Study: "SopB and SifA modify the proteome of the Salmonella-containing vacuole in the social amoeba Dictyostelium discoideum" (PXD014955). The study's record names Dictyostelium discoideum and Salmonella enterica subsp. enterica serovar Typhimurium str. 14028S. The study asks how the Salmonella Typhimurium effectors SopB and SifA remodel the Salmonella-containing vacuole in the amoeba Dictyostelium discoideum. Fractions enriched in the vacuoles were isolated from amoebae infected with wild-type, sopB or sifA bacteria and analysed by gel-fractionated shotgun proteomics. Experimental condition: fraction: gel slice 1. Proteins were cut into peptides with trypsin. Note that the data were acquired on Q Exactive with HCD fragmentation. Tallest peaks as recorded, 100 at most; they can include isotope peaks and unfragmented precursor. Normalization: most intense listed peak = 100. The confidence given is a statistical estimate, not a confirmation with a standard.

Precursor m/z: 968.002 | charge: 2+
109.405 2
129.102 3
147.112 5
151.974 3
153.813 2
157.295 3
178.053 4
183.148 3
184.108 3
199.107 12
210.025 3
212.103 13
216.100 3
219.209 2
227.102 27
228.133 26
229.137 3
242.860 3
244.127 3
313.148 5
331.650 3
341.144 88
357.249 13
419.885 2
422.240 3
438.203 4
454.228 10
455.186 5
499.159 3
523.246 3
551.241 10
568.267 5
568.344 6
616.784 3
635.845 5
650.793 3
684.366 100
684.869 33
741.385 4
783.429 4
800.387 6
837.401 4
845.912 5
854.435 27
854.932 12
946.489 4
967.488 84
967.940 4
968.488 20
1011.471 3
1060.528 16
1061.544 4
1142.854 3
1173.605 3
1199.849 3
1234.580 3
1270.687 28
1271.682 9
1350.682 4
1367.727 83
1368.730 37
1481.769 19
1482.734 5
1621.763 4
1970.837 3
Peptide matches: {"INPENPPINYTNPNPIK": "99%"}
Chemical formula: C87H135N23O27; Explained intensity: 76%; Backbone bonds with an ion: 11 of 16; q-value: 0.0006; Protein match: Uncharacterized protein (DDB_G0276259, Q551X7); Species: Dictyostelium discoideum; Measured neutral mass: 1933.989 Da; Residues whose order the peaks leave open: I1-N2, P3-E4, T11-N12, P13-N14, P15-I16
Labelled peaks:
684.366  y12²⁺
341.144  int. NPE
1367.727  y12
1368.730  y12+i
684.869  y12²⁺+i
1270.687  y11
854.435  y15²⁺
227.102  int. PE
228.133  b2
1481.769  y13
1060.528  y9
212.103  int. NP
357.249  y3
199.107  int. PE-CO
854.932  y15²⁺+i
454.228  b4
551.241  b5-NH3
1271.682  y11+i
568.344  y5
568.267  b5
845.912  y15-NH3²⁺
313.148  int. TNP
147.112  y1
455.186  int. NPEN
635.845  y11²⁺
741.385  y13²⁺
783.429  y7
946.489  y8
1350.682  y12-NH3
422.240  int. NPPI
129.102  y1-H2O
1173.605  y10
229.137  b2+i
184.108  int. NP-CO